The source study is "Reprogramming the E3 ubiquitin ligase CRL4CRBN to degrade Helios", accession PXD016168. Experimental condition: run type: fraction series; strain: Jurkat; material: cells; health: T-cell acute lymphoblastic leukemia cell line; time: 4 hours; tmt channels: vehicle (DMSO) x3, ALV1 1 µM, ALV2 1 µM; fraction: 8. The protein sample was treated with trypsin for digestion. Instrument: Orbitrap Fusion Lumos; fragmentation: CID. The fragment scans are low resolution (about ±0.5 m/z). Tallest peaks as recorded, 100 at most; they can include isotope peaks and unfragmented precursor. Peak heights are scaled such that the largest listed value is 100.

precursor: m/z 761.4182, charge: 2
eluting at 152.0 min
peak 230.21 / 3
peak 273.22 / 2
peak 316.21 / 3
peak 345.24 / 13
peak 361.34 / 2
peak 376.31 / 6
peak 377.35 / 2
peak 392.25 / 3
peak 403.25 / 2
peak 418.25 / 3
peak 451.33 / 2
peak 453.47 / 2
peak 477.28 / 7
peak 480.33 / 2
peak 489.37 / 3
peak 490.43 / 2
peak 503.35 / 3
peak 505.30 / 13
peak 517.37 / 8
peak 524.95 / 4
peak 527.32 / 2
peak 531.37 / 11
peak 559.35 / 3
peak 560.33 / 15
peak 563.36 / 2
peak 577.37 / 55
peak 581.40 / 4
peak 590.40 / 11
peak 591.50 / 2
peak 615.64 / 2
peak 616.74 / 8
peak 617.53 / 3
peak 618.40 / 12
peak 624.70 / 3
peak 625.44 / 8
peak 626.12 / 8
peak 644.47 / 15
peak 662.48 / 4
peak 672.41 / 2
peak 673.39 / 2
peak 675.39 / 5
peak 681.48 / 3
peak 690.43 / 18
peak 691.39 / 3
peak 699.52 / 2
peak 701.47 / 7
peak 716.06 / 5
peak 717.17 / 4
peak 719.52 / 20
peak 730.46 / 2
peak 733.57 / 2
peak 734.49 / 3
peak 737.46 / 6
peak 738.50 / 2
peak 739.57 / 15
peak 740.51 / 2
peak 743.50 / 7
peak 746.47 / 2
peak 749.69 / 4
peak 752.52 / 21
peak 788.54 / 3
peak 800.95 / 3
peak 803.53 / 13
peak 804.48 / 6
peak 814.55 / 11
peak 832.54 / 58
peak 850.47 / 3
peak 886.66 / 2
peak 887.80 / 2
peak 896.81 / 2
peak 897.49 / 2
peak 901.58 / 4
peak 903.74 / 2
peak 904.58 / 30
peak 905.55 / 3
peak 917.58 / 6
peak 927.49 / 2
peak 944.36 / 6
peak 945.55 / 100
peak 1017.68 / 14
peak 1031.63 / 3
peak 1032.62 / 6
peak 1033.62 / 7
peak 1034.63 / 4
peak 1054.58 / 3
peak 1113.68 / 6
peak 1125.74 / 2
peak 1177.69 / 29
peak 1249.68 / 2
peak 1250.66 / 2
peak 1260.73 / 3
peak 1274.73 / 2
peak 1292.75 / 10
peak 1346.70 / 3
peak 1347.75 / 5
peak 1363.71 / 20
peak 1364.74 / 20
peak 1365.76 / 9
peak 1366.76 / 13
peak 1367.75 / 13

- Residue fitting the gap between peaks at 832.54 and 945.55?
  With a residue mass of 113.08, leucine or isoleucine (L/I) matches the gap of 113.01.

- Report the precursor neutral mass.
  Neutral mass: 1520.822 Da; formula: (m/z − 1.00728) × 2.

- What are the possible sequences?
  [+229.1629]-DC[+57.0215]LTLIPAFSR
Reliability: near certain

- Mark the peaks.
  480.33 is y4 | 577.37 is y5 | 690.43 is y6 | 803.53 is y7 | 904.58 is y8 | 1017.68 is y9 | 1177.69 is y10 | 345.24 is b1 | 505.30 is b2 | 618.40 is b3 | 719.52 is b4 | 832.54 is b5 | 945.55 is b6 | 1113.68 is b8 | 1260.73 is b9 | 1347.75 is b10 | 392.25 is y3-NH3 | 559.35 is y5-H2O | 560.33 is y5-NH3 | 672.41 is y6-H2O | 886.66 is y8-H2O | 701.47 is b4-H2O | 814.55 is b5-H2O | 927.49 is b6-H2O | 477.28 is a2 | 590.40 is a3 | 917.58 is a6 | 752.52 is precursor-H2O++ | 905.55 is y8 M+1

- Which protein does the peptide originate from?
  NADPH-dependent diflavin oxidoreductase 1 (NDOR1, Q9UHB4), residues 506 to 516.

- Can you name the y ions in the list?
  y4, y5, y6, y7, y8, y9 and y10.

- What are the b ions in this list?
  b1, b2, b3, b4, b5, b6, b8, b9 and b10.

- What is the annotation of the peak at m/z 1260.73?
  m/z 1260.73 = b9; the first 9 residues (DCLTLIPAF), charge 1+.